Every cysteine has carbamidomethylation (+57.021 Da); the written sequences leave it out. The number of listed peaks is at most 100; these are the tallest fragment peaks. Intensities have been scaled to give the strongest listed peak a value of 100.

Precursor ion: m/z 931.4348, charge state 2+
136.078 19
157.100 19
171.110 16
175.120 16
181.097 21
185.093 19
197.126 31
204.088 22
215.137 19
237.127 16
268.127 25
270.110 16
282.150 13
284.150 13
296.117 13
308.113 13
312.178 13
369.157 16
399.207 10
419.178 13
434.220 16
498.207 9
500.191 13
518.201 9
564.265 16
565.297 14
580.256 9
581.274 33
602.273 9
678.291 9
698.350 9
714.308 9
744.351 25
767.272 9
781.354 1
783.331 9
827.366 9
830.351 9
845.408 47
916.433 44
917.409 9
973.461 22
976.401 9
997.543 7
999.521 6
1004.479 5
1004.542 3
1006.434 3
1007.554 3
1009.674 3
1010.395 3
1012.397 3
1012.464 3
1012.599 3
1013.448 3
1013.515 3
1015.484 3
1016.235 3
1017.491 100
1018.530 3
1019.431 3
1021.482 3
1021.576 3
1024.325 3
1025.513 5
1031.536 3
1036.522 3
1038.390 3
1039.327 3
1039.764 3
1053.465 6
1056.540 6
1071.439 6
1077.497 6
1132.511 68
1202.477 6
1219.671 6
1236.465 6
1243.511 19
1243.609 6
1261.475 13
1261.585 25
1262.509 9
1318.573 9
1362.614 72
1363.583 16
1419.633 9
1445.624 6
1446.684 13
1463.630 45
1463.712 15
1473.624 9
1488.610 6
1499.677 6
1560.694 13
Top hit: ITSPTTEDTATYFCVR
Confidence in the match: 0.99
Elemental formula: C80H124N20O29S | Backbone bonds with an ion: 10 of 15 | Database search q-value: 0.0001 | Organism: Oryctolagus cuniculus
Annotated peaks: 1017.491 = b10; 1362.614 = y11; 1132.511 = y9; 845.408 = y6; 1463.630 = y12; 916.433 = y7; 197.126 = b2-H2O; 744.351 = y5; 136.078 = imm. Y; 185.093 = int. SP; 215.137 = b2; 434.220 = y3; 175.120 = y1; 564.265 = y4-NH3; 1560.694 = y13; 827.366 = b8-H2O; 1445.624 = y12-H2O

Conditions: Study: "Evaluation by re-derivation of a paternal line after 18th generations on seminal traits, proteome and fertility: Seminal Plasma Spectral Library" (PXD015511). Sample source (organism): Oryctolagus cuniculus. Conditions of this sample: strain: paternal line R; material: seminal plasma; extract: 1D SDS-PAGE gel slices, in-gel trypsin digest. Peptides were produced with trypsin as the protease. Spectra were acquired on TripleTOF 5600.